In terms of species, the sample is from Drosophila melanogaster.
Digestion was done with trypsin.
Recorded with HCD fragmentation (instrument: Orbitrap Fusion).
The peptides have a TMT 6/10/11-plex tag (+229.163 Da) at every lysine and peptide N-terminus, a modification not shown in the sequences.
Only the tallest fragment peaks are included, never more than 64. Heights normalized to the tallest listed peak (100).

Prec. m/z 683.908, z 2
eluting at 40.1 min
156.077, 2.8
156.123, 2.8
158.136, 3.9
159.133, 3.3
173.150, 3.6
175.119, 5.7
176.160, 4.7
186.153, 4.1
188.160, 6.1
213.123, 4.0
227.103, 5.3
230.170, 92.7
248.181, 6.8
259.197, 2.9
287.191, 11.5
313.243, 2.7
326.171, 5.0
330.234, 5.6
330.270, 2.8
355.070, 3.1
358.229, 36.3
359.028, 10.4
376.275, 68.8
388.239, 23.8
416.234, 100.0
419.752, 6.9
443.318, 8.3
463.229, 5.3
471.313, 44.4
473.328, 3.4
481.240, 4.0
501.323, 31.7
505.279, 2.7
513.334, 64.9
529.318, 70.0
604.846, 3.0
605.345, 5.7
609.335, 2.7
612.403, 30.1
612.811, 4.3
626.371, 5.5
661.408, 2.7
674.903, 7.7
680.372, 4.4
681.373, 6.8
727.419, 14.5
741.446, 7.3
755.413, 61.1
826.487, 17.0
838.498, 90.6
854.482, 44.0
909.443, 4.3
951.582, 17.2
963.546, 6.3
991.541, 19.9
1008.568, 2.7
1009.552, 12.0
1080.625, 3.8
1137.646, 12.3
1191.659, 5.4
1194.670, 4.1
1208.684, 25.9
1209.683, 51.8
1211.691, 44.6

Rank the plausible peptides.
1. GELPEVHK, secure, 99%

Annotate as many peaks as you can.
376.275 y1
513.334 y2
612.403 y3
741.446 y4
838.498 y5
419.752 y5++
951.582 y6
1080.625 y7
287.191 b1
416.234 b2
529.318 b3
626.371 b4
755.413 b5
854.482 b6
991.541 b7
259.197 a1
388.239 a2
501.323 a3
727.419 a5
826.487 a6
963.546 a7
674.903 parent-H2O++
227.103 PE internal
326.171 PEV internal
463.229 PEVH internal
230.170 cleaved tag

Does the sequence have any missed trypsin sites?
None were missed.

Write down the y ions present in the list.
y1, y2, y3, y4, y5, y6 and y7.